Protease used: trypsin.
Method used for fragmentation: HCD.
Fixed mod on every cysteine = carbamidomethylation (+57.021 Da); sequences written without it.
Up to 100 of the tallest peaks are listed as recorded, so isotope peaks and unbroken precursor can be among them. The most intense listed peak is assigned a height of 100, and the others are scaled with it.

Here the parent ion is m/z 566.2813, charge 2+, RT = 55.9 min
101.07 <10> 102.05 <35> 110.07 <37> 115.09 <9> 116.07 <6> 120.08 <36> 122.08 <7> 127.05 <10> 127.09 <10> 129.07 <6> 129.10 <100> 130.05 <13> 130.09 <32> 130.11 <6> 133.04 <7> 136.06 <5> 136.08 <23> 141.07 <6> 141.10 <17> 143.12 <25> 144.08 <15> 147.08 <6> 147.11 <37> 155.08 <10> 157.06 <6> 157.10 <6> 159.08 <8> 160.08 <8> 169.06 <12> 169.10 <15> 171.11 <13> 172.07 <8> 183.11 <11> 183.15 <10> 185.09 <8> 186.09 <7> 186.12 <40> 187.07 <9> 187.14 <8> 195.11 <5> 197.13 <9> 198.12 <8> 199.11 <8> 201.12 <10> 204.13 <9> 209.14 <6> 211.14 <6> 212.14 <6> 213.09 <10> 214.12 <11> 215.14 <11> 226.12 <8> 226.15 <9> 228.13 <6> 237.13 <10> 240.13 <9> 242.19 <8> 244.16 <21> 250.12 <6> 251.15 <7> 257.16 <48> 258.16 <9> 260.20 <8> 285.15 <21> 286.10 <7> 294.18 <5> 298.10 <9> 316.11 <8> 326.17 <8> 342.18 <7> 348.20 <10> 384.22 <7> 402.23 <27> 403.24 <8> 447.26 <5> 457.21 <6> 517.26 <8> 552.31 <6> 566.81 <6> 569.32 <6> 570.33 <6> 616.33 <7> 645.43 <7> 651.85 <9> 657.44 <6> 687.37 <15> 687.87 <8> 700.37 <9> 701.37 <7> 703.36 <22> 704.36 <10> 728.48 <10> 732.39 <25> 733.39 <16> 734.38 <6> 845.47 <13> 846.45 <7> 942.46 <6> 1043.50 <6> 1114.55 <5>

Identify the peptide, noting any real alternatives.
EGEISVDPTGK
How sure: very strong, 99%

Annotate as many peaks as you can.
129.10: y_1-18
186.12: y_2-18
147.11: y_1
102.05: a_1
130.09: y_1-17
402.23: y_4
703.36: y_7
169.06: b_2-18
704.36: y_7 isotope
187.07: b_2
204.13: y_2
298.10: b_3-18
517.26: y_5
403.24: y_4 isotope
316.11: b_3
159.08: a_2
616.33: y_6
384.22: y_4-18
130.11: y_1-18 isotope

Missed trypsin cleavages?
Zero.

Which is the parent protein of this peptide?
Uncharacterized protein YlxR (ylxR, P32728), residues 32 to 42.